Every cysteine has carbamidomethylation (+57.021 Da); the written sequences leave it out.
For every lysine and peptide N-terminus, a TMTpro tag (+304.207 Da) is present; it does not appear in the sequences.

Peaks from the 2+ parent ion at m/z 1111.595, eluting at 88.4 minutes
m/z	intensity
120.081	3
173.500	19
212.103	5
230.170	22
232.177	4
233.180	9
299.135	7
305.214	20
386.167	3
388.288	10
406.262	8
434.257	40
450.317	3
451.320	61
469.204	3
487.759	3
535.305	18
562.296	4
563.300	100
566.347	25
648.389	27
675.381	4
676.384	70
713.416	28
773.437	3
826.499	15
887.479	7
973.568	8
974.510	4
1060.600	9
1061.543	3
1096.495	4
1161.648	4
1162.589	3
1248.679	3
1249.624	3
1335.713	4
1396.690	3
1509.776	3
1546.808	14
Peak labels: 451.32 is y1; 566.35 is y2; 713.42 is y3; 826.50 is y4; 973.57 is y5; 1060.60 is y6; 1161.65 is y7; 1248.68 is y8; 1335.71 is y9; 1546.81 is y11; 434.26 is b1; 563.30 is b2; 676.38 is b3; 773.44 is b4; 887.48 is b5; 974.51 is b6; 1061.54 is b7; 1162.59 is b8; 1249.62 is b9; 1396.69 is b10; 1509.78 is b11; 406.26 is a1; 535.31 is a2; 648.39 is a3; 212.10 is int PN; 299.14 is int PNS; 386.17 is int PNSS; 120.08 is immonium F; 305.21 is intact tag
Peptide: EELPNSSTSFLFDK, almost certain
Modifications: only the fixed ones | Calculated monoisotopic mass: 2221.1764 Da | Cleavages seen: 13 of 13 | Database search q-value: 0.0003 | From protein: Neurobeachin (Nbea, A0A8I6AP41) | Organism: Rattus norvegicus | Neutral mass: 2221.175 Da

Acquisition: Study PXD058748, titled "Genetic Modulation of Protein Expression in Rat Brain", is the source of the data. This sample is of Rattus norvegicus origin. Recorded for this sample: material: whole brain. Proteins were digested with trypsin. Acquisition: HCD on Orbitrap Fusion.